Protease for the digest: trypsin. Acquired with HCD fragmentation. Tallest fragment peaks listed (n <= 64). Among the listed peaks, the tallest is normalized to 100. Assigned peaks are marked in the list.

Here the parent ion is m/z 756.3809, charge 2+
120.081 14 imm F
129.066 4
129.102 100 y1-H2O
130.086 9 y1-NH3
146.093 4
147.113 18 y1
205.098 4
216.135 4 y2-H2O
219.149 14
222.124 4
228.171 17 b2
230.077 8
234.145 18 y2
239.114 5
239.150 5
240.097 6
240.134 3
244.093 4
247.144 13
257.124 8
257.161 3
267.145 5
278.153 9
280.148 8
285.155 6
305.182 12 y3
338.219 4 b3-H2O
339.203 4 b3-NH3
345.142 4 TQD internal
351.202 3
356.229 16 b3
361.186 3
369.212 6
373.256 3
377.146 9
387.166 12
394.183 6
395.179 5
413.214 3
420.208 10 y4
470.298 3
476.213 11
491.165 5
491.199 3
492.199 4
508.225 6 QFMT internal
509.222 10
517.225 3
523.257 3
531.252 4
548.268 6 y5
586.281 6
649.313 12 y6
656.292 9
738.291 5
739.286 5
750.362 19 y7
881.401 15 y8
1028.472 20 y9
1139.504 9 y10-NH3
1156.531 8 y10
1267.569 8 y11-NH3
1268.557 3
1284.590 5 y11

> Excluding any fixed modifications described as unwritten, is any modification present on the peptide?
None to report.

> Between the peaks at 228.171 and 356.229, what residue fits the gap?
The peaks are 128.058 apart, matching glutamine (Q) with residue mass 128.059.

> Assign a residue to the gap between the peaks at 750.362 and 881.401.
Measured gap 131.039 versus residue mass 131.040: a match to methionine (M).

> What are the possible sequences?
VKQQFMTTQDASK, probability 0.99

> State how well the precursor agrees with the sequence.
The mass error is +1.5 ppm, as the calculated m/z is 756.3798.